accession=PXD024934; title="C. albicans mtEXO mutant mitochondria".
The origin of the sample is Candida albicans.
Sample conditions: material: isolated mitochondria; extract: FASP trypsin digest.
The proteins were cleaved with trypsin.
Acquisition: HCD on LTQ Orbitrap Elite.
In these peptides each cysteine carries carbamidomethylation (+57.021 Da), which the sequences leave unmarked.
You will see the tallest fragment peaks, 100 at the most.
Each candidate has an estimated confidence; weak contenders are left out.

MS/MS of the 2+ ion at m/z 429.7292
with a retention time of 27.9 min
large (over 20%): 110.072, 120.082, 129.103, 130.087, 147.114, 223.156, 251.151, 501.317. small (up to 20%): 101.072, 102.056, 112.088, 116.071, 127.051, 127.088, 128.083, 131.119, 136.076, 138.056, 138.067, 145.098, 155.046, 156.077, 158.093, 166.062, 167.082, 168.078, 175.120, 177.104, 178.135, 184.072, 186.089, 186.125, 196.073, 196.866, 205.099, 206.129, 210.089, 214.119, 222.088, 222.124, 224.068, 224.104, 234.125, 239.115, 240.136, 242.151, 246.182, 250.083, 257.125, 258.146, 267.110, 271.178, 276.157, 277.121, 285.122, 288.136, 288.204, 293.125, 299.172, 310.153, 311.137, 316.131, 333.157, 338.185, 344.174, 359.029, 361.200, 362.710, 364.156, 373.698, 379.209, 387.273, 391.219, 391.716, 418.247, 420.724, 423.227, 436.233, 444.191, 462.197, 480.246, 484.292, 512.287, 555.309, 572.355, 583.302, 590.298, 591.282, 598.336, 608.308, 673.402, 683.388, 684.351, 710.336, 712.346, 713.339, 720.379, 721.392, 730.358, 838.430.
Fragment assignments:
- 147.114: y1 +K
- 276.157: y2 +E
- 423.227: y3 +F
- 480.246: y4 +G
- 608.308: y5 +Q
- 721.392: y6 +L
- 361.200: y6^2
- 251.151: b2 +HL
- 379.209: b3 +Q
- 436.233: b4 +G
- 583.302: b5 +F
- 712.346: b6 +E
- 129.103: y1-H2O
- 130.087: y1-NH3
- 258.146: y2-H2O
- 590.298: y5-H2O
- 591.282: y5-NH3
- 223.156: a2
- 555.309: a5
- 684.351: a6
- 420.724: prec-H2O^2
- 158.093: int QG-CO
- 177.104: int GF-CO
- 186.089: int QG
- 205.099: int GF
- 242.151: int LQ
- 277.121: int FE
- 299.172: int LQG
- 333.157: int QGF
- 101.072: Imm-Q
- 102.056: Imm-E
- 110.072: Imm-H
- 120.082: Imm-F
Likeliest peptide: HLQGFEK
Chance of being right: 99%
Molecular formula: C39H59N11O11
Calculated monoisotopic mass: 857.4396 Da
Explained intensity: 62%
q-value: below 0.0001
Measured neutral mass: 857.444 Da
Order taken from the database: none